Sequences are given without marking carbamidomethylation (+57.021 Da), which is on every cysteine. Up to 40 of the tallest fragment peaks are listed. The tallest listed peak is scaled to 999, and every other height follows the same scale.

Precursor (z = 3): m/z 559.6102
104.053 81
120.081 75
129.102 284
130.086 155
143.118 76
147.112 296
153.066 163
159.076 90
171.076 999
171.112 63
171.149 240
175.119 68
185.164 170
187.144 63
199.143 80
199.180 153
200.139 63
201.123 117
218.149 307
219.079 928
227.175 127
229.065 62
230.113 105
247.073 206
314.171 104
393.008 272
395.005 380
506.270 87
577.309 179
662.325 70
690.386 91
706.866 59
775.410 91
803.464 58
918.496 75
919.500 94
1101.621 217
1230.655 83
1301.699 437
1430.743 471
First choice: DMEAEIRDAEVTVAK
Confidence: strong, 90%
Could also be: -
Molecular formula: C69H117N19O27S; Monoisotopic mass: 1675.8087 Da; Precursor error: +0.0 ppm; Explained intensity: 52%; Bonds covered: 6 of 14; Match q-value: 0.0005; Residues the ladder does not order: D1-M2, I6-V13
Marked peaks: 147.112: y_1, 218.149: y_2, 1101.621: y_10, 1230.655: y_11, 1301.699: y_12, 1430.743: y_13, 247.073: b_2, 129.102: y_1-H2O, 130.086: y_1-NH3, 200.139: y_2-H2O, 201.123: y_2-NH3, 706.866: y_13-H2O(2+), 229.065: b_2-H2O, 219.079: a_2, 143.118: int. VA-CO, 171.112: int. VA, 314.171: int. AEI, 104.053: immonium M

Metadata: The digest was prepared with trypsin. Instrument for these spectra: Q Exactive. Multiply charged fragments may be listed at their singly charged m/z, since the data were charge-deconvoluted.